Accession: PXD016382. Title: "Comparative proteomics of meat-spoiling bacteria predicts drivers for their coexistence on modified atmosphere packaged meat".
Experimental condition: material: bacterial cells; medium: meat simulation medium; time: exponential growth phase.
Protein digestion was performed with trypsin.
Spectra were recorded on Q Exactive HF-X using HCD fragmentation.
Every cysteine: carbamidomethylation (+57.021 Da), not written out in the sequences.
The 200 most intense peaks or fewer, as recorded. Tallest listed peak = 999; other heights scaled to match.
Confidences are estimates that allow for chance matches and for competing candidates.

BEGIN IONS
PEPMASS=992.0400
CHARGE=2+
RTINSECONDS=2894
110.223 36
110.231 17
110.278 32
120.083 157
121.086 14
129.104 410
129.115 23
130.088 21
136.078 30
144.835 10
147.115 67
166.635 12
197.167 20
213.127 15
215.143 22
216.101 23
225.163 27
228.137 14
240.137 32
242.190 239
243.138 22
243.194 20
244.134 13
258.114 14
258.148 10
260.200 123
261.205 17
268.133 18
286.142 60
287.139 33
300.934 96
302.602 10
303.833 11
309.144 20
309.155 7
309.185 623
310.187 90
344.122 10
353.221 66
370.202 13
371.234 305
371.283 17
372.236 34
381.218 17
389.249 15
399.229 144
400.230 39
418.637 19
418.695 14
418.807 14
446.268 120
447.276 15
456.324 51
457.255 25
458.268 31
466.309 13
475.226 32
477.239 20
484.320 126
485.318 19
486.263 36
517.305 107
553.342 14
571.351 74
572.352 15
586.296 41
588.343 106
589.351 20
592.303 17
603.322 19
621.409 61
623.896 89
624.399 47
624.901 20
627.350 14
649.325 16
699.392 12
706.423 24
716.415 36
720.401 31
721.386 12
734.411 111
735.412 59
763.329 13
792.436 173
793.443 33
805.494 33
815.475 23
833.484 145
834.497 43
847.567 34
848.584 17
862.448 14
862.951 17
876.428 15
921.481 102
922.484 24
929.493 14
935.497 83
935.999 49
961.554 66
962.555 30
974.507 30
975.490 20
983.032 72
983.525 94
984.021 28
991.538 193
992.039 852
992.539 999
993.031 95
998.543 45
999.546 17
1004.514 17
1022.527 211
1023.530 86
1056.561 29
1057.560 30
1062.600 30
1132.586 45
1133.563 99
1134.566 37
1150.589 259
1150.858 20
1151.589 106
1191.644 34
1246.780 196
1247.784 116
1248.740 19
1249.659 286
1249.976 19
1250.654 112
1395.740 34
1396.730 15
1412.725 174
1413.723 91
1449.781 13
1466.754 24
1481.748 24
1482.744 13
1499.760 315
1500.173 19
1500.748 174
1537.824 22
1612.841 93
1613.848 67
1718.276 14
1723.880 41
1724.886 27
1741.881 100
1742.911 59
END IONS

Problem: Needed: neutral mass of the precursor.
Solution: 1982.065 Da; that is (m/z − 1.00728) times 2.

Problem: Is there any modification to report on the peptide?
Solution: No modification to report.

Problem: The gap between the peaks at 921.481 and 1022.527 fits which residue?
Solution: gap=101.046; residue=threonine (T); residue mass=101.048

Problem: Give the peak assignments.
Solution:
  147.115 y1 +K
  260.200 y2 +L
  389.249 y3 +E
  446.268 y4 +G
  517.305 y5 +A
  588.343 y6 +A
  792.436 y8 +GF
  921.481 y9 +E
  1022.527 y10 +T
  1150.589 y11 +Q
  1249.659 y12 +V
  1412.725 y13 +Y
  1499.760 y14 +S
  1612.841 y15 +I
  1741.881 y16 +E
  935.497 y17^2 +K
  242.190 b2 +LK
  371.234 b3 +E
  484.320 b4 +I
  571.351 b5 +S
  734.411 b6 +Y
  833.484 b7 +V
  961.554 b8 +Q
  1062.600 b9 +T
  1191.644 b10 +E
  1395.740 b12 +GF
  1537.824 b14 +AA
  1723.880 b16 +GE
  862.448 b16^2
  129.104 y1-H2O
  130.088 y1-NH3
  1004.514 y10-H2O
  1132.586 y11-H2O
  1133.563 y11-NH3
  1481.748 y14-H2O
  225.163 b2-NH3
  353.221 b3-H2O
  466.309 b4-H2O
  553.342 b5-H2O
  716.415 b6-H2O
  815.475 b7-H2O
  456.324 a4
  706.423 a6
  805.494 a7
  983.032 prec-H2O^2
  992.039 prec^2
  215.143 internal EI-CO
  228.137 internal VQ
  240.137 internal KE-H2O
  243.138 internal EI
  258.114 internal AGE
  258.148 internal KE
  458.268 internal KEIS
  120.083 imm. F
  136.078 imm. Y
  121.086 imm. F 13C
  243.194 b2 13C
  261.205 y2 13C
  372.236 b3 13C
  485.318 b4 13C
  572.352 b5 13C
  589.351 y6 13C
  735.412 b6 13C
  793.443 y8 13C
  862.951 b16^2 13C
  922.484 y9 13C
  935.999 y17^2 13C
  962.555 b8 13C
  992.539 prec^2 13C
  1023.530 y10 13C
  1134.566 y11-NH3 13C
  1151.589 y11 13C
  1250.654 y12 13C
  1413.723 y13 13C
  1482.744 y14-H2O 13C
  1613.848 y15 13C
  1724.886 b16 13C

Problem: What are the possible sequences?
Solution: LKEISYVQTEGFAAGELK - 0.99

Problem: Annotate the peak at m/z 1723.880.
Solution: The ion b16 accounts for m/z 1723.880: the first 16 residues (LKEISYVQTEGFAAGE), charge 1+.

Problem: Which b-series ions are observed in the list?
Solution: b2, b3, b4, b5, b6, b7, b8, b9, b10, b12, b14 and b16.